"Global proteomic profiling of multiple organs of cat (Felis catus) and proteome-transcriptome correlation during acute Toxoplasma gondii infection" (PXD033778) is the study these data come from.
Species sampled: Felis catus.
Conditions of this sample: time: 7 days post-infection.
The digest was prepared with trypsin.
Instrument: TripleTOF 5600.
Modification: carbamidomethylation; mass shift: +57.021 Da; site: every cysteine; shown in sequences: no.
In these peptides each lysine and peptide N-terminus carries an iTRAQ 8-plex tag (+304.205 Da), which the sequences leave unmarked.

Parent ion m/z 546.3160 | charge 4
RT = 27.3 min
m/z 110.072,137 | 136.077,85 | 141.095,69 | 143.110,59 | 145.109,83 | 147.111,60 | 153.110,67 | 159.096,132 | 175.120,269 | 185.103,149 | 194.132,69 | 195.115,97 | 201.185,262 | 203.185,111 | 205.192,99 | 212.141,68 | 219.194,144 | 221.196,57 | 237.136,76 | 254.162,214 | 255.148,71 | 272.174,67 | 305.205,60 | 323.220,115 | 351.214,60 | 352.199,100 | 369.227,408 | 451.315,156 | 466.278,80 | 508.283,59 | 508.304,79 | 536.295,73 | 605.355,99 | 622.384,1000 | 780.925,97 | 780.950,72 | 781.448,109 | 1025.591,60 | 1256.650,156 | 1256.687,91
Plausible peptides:
#1 SGSPFLSIVRPDPRPPR 0.90
Chemical formula: C91[13C]7H160N29[15N]O26
Precursor mass error: +1.1 ppm
Share of listed intensity explained: 51%
Backbone bonds with an ion: 5 of 16
Source protein: C4a anaphylatoxin (A0ABI7YU38)
Position in protein: 571-587
Observed mass: 2181.235 Da
Order not fixed by the main ion series: S1-S3, P4-D12, P13-R14
Annotation:
m/z 110.072,137 "none" | 136.077,85 "none" | 141.095,69 "none" | 143.110,59 "none" | 145.109,83 "none" | 147.111,60 "none" | 153.110,67 "none" | 159.096,132 "none" | 175.120,269 "y1+" | 185.103,149 "none" | 194.132,69 "none" | 195.115,97 "PP internal" | 201.185,262 "none" | 203.185,111 "none" | 205.192,99 "none" | 212.141,68 "none" | 219.194,144 "none" | 221.196,57 "none" | 237.136,76 "none" | 254.162,214 "y2-H2O+" | 255.148,71 "y2-NH3+" | 272.174,67 "y2+" | 305.205,60 "none" | 323.220,115 "none" | 351.214,60 "y3-H2O+" | 352.199,100 "y3-NH3+" | 369.227,408 "y3+" | 451.315,156 "none" | 466.278,80 "none" | 508.283,59 "none" | 508.304,79 "a3+" | 536.295,73 "b3+" | 605.355,99 "b14+++" | 622.384,1000 "y5+" | 780.925,97 "none" | 780.950,72 "b12++" | 781.448,109 "b12++ 13C" | 1025.591,60 "none" | 1256.650,156 "none" | 1256.687,91 "none"